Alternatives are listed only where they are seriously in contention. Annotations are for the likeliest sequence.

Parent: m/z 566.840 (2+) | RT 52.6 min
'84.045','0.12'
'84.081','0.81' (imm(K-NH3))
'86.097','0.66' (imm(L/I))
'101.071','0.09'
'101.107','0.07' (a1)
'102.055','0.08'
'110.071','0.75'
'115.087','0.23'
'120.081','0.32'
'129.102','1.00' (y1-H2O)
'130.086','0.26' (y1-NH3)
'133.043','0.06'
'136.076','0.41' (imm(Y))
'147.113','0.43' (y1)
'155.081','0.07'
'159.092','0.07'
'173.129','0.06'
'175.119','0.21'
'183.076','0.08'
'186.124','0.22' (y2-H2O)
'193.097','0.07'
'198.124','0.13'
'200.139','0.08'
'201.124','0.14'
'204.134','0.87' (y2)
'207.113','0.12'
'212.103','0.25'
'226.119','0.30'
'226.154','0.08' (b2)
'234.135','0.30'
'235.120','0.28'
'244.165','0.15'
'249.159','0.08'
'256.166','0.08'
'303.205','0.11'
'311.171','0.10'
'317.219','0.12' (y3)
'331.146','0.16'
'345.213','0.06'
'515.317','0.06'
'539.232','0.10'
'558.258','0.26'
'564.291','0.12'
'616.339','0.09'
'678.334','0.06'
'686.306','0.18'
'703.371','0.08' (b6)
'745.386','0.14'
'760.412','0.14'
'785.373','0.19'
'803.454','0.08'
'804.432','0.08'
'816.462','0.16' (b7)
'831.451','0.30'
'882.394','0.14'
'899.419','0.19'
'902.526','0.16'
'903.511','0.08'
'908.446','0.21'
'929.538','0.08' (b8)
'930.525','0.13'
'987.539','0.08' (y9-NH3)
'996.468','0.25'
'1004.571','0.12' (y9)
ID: KPNLSYIIGK
How sure: secure, 99%
Other contenders: n/a
Elemental formula: C53H89N13O14
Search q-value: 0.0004
Protein: Complement C3 (C3, P01024)
Measured neutral mass: 1131.665 Da

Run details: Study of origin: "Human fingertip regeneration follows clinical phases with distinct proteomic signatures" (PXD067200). Species sampled: Homo sapiens. Conditions of this sample: material: wound fluid; clinical group: fingertip amputation wound; treatment: silicone finger cap. Proteins were cut into peptides with trypsin. Mass spectrometer used: Q Exactive HF.